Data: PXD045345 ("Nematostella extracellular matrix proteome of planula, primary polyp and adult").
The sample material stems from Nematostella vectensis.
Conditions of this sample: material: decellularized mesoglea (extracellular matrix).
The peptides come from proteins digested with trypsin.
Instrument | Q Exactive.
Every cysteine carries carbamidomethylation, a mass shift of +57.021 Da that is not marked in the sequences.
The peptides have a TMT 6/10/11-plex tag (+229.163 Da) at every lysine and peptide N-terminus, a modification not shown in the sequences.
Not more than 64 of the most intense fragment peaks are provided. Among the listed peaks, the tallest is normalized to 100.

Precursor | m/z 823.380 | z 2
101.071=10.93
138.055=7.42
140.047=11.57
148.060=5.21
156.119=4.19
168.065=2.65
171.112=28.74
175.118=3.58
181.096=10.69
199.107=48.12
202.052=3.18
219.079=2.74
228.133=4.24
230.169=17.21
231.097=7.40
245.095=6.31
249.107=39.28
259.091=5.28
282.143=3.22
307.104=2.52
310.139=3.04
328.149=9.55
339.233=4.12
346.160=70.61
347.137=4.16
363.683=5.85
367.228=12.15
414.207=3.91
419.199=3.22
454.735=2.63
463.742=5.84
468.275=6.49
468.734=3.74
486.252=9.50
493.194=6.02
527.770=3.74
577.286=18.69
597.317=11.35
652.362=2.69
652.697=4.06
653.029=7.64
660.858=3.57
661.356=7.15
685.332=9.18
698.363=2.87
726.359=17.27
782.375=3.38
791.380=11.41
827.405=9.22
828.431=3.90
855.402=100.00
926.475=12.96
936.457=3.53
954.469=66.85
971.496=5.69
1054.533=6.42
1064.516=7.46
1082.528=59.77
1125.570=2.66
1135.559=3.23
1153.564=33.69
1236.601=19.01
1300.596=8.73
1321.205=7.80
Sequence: HTEEEVQAM(+15.99)PTE [99%]
Modifications: oxidation on M9
Chemical formula: C65[13C]4H109N16[15N]O27S
Explained intensity: 84%
Bond coverage: 11 of 11
Protein: KOW domain-containing protein (NEMVEDRAFT_v1g236320, A7RGT2)
Ion assignments: {"101.071": "Imm-Q", "148.060": "y1", "171.112": "int(PT-CO)", "181.096": "int(PT-H2O)", "199.107": "int(PT)", "219.079": "int(AM(+15.99))", "228.133": "int(VQ)", "230.169": "whole tag", "231.097": "y2-H2O", "245.095": "int(M(+15.99)P)", "249.107": "y2", "259.091": "int(EE)", "328.149": "y3-H2O", "339.233": "a1", "346.160": "y3", "347.137": "int(QAM(+15.99))", "367.228": "b1", "468.275": "b2", "468.734": "b6-H2O(2+)", "493.194": "y4", "577.286": "b8(2+)", "597.317": "b3", "698.363": "a4", "726.359": "b4", "791.380": "prec-CH4SO(2+)", "827.405": "a5", "855.402": "b5", "926.475": "a6", "936.457": "b6-H2O", "954.469": "b6", "1054.533": "a7", "1064.516": "b7-H2O", "1082.528": "b7", "1125.570": "a8", "1135.559": "b8-H2O", "1153.564": "b8", "1236.601": "b9-CH4SO", "1300.596": "b9"}